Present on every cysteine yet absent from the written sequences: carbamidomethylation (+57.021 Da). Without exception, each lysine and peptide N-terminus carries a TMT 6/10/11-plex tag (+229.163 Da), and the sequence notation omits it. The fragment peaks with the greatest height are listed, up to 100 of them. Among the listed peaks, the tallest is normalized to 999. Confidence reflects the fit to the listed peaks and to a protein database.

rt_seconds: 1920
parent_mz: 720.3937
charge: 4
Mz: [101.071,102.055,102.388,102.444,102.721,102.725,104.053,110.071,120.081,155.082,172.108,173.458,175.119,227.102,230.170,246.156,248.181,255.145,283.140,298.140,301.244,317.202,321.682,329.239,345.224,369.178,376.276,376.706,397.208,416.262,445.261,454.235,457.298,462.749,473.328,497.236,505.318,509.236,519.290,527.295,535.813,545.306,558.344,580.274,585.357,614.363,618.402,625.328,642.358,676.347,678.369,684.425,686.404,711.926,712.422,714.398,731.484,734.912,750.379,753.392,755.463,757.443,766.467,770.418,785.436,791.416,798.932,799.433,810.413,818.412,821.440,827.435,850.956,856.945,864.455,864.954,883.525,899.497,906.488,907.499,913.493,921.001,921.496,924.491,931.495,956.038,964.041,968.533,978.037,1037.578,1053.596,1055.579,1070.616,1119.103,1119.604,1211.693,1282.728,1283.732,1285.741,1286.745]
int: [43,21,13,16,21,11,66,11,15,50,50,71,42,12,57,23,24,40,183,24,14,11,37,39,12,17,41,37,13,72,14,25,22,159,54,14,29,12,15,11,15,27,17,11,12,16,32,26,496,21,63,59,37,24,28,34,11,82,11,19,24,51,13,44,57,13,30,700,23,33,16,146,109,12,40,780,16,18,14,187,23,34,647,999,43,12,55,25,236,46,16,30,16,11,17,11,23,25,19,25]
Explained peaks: [(175.119, "y1"), (246.156, "y2"), (345.224, "y3"), (416.262, "y4"), (545.306, "y5"), (642.358, "y6"), (321.682, "y6++"), (770.418, "y7"), (827.435, "y8"), (924.491, "y9"), (462.749, "y9++"), (1037.578, "y10"), (519.290, "y10++"), (329.239, "b1"), (457.298, "b2"), (585.357, "b3"), (714.398, "b4"), (1070.616, "b7"), (535.813, "b7++"), (678.369, "b10++"), (734.912, "b11++"), (799.433, "b12++"), (864.954, "b13++"), (921.496, "b14++"), (978.037, "b15++"), (1119.103, "b18++"), (527.295, "y5-H2O"), (625.328, "y6-NH3"), (753.392, "y7-NH3"), (376.706, "y7-H2O++"), (810.413, "y8-NH3"), (906.488, "y9-H2O"), (454.235, "y9-NH3++"), (1053.596, "b7-NH3"), (301.244, "a1"), (686.404, "a4"), (155.082, "int(PG)"), (227.102, "int(PE)"), (283.140, "int(PGQ)"), (298.140, "int(PEA)"), (397.208, "int(PEAV)"), (509.236, "int(PGQPE)"), (580.274, "int(PGQPEA)"), (101.071, "imm(Q)"), (102.055, "imm(E)"), (104.053, "imm(M)"), (230.170, "cleaved tag"), (1119.604, "b18++ isotope")]
Match: VQQELSRPGMLEMLLPGQPEAVAR
Confidence: 99%
Theoretical neutral mass: 2877.5408 Da | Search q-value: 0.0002 | Order not fixed by the main ion series: L5-R7, P8-M10

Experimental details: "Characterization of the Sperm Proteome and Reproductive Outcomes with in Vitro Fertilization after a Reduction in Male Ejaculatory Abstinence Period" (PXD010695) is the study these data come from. The analysed material came from Homo sapiens. Sample conditions: material: sperm from semen; clinical group: normal. Protease used: trypsin. Instrument = Orbitrap Fusion; fragmentation = HCD.